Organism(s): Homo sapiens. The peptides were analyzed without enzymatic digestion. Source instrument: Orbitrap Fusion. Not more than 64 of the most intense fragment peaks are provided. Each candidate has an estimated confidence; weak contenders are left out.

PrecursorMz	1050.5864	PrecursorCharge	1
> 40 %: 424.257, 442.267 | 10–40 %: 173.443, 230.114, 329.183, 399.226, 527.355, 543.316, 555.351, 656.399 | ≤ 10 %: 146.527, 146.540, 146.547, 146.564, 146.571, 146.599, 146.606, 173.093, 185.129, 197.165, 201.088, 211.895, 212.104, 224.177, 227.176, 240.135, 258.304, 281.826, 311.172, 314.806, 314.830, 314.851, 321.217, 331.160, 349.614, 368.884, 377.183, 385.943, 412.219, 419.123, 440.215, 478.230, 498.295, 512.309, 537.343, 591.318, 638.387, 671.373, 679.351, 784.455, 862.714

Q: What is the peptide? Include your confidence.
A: AEKLITQTF (confidence 99%)

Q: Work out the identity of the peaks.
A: [(201.088, "b2"), (329.183, "b3"), (442.267, "b4"), (555.351, "b5"), (656.399, "b6"), (784.455, "b7"), (377.183, "y3-H2O"), (478.230, "y4-H2O"), (591.318, "y5-H2O"), (424.257, "b4-H2O"), (537.343, "b5-H2O"), (638.387, "b6-H2O"), (173.093, "a2"), (527.355, "a5"), (212.104, "internal-TQ-H2O"), (227.176, "internal-LI"), (230.114, "internal-TQ"), (331.160, "internal-TQT")]